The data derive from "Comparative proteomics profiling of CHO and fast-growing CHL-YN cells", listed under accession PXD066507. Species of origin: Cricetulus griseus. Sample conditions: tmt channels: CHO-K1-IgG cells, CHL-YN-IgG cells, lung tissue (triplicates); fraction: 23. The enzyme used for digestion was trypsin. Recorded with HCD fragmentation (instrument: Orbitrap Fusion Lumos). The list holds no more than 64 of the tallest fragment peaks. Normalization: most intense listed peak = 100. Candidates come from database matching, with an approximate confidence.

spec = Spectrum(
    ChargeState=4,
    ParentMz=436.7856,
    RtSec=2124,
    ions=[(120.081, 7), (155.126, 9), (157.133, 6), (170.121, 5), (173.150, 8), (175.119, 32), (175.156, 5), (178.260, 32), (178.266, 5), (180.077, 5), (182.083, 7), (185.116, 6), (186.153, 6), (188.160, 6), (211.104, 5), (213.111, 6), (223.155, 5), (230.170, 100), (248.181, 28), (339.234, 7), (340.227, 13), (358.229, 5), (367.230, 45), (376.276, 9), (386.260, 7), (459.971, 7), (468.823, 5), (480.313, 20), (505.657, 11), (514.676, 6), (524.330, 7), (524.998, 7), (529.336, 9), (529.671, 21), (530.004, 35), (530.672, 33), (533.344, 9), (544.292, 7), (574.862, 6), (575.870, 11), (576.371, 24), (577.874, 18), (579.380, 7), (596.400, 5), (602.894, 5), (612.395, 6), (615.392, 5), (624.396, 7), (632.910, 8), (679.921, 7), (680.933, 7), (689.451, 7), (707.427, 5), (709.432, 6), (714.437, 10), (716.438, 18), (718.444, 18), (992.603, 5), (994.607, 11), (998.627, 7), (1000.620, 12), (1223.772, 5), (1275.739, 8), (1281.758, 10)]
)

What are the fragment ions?
120.081 imm(F); 175.119 y(1); 230.170 whole tag; 339.234 a(1); 340.227 y(3)++; 367.230 b(1); 459.971 y(7)+++; 468.823 b(4)++; 480.313 b(2); 533.344 b(5)++; 574.862 y(5)-NH3++; 579.380 b(3); 624.396 y(6)-NH3++; 632.910 y(6)++; 680.933 y(7)-NH3++; 689.451 y(7)++

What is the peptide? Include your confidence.
[+229.1629]-HIVK[+229.1629]EFK[+229.1629]R
Est. probability: 99%

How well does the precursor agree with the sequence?
By calculation the m/z is 436.7855, which means an error of +0.3 ppm.